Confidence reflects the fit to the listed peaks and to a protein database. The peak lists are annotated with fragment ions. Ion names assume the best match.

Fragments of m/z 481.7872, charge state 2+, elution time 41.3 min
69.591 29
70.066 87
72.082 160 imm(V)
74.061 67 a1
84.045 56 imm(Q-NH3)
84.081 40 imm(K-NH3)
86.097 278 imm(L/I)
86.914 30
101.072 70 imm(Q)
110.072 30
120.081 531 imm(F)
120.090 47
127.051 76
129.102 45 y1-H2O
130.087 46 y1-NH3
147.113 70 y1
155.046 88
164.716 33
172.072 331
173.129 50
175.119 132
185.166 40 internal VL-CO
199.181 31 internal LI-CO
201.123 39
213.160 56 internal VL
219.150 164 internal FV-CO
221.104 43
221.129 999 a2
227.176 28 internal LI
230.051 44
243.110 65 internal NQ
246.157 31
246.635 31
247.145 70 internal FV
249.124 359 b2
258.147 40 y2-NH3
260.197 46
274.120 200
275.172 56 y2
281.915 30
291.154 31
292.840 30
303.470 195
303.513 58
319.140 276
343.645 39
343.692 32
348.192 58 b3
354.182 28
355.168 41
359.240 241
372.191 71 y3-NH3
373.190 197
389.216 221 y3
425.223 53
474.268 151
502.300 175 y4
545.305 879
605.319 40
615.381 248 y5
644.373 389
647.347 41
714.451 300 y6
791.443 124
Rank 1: TFVLINQK - 99%
Molecular formula: C45H75N11O12 | Mass error: +0.2 ppm | Share of listed intensity explained: 51% | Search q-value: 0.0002 | From protein: Chaperonin containing TCP1 subunit 6 (CCT6, Q9VXQ5) | Protein positions: 290-297 | Organism: Drosophila melanogaster

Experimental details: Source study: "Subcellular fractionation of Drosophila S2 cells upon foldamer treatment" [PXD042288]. Organism of origin: Drosophila melanogaster. Experimental condition: material: cultured cells; medium: Schneider's Drosophila medium; time: 48 h. Proteolytic enzyme: trypsin. Measured on Q Exactive HF (HCD).